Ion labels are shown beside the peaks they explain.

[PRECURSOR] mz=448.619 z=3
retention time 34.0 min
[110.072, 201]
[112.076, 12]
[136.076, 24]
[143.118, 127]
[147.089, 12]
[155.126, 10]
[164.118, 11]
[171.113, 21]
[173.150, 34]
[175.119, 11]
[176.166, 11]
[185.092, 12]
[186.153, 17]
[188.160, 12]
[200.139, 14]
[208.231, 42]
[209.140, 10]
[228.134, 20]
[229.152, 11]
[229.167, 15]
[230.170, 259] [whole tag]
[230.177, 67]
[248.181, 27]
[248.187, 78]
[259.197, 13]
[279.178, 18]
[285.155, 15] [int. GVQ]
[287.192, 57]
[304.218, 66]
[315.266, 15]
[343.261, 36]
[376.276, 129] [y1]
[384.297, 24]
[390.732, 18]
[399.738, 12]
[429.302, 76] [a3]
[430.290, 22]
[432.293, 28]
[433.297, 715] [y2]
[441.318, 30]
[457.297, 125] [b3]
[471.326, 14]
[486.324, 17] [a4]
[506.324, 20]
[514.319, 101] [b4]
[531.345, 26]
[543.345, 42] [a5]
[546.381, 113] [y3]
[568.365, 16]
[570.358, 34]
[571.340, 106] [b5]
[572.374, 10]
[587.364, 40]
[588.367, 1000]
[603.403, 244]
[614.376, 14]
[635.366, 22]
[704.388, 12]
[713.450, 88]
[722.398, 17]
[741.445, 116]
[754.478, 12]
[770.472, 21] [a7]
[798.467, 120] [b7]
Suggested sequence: (+229.16)-IGGGGVQLGK(+229.16), 99%
Mods: a TMT 6/10/11-plex tag on the N-terminus and a TMT 6/10/11-plex tag on K10
Calculated mass: 1342.8338 Da
Intensity explained: 39%
Bond coverage: 6 of 9
Protein: Desmocollin-2 (DSC2, Q02487)
Species: Homo sapiens
Neutral mass: 1342.835 Da
Residues the ladder does not order: I1-G3, V6-Q7

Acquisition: Organism: Homo sapiens. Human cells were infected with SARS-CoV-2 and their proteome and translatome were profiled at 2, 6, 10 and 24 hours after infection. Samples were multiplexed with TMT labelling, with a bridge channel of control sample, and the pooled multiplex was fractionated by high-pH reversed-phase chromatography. Conditions of this sample: run type: fraction series; material: cells; fraction: 5. The proteins had been digested by trypsin. Fragmentation by HCD; spectra measured on Q Exactive HF.